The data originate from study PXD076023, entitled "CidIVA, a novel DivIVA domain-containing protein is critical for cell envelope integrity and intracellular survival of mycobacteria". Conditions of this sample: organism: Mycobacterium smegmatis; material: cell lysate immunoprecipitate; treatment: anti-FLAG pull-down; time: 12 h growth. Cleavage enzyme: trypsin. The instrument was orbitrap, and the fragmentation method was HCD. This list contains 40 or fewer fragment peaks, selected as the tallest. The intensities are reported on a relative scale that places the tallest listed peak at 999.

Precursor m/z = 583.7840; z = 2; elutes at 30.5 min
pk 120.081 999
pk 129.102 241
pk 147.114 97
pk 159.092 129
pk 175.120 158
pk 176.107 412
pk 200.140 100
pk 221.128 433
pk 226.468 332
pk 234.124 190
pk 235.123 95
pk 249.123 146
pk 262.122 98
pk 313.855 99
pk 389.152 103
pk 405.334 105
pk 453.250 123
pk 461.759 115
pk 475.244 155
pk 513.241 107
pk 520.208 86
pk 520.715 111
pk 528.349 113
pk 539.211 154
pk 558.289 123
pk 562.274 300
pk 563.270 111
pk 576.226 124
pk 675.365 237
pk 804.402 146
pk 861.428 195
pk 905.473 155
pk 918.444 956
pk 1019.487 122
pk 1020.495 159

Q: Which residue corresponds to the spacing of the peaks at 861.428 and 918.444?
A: The residue mass of glycine (G) is 57.021, which matches the gap of 57.016.

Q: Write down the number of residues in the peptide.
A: The peptide is 10 residues long.

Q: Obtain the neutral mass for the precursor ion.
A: 1165.553 Da, obtained as 2 × (m/z − 1.00728).

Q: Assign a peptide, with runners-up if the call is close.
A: FTGGELSWNR [high, 99%]

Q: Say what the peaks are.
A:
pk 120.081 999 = F immonium
pk 129.102 241 = unassigned
pk 147.114 97 = unassigned
pk 159.092 129 = W immonium
pk 175.120 158 = y1
pk 176.107 412 = unassigned
pk 200.140 100 = unassigned
pk 221.128 433 = a2
pk 226.468 332 = unassigned
pk 234.124 190 = unassigned
pk 235.123 95 = unassigned
pk 249.123 146 = b2
pk 262.122 98 = unassigned
pk 313.855 99 = unassigned
pk 389.152 103 = unassigned
pk 405.334 105 = unassigned
pk 453.250 123 = unassigned
pk 461.759 115 = unassigned
pk 475.244 155 = y3
pk 513.241 107 = unassigned
pk 520.208 86 = unassigned
pk 520.715 111 = unassigned
pk 528.349 113 = unassigned
pk 539.211 154 = unassigned
pk 558.289 123 = unassigned
pk 562.274 300 = y4
pk 563.270 111 = unassigned
pk 576.226 124 = unassigned
pk 675.365 237 = y5
pk 804.402 146 = y6
pk 861.428 195 = y7
pk 905.473 155 = unassigned
pk 918.444 956 = y8
pk 1019.487 122 = y9
pk 1020.495 159 = unassigned

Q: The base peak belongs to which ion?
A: Assignment for m/z 120.081: F immonium, i.e. the immonium ion of phenylalanine.

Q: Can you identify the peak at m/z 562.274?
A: m/z 562.274: y4, the last 4 residues (SWNR), charge 1+.